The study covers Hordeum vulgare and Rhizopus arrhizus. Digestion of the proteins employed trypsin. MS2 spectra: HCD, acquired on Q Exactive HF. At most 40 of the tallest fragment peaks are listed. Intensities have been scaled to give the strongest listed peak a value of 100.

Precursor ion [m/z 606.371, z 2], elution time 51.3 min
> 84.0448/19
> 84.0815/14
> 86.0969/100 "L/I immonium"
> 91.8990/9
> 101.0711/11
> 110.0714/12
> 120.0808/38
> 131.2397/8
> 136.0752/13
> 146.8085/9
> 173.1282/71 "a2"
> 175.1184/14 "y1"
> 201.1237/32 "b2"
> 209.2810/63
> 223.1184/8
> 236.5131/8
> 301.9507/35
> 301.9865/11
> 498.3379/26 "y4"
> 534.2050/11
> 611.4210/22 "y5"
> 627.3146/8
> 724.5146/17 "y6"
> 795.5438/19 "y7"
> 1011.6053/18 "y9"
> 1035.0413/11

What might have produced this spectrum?
TVTDALLPLLR
Est. probability: 0.99
Runners-up: none in contention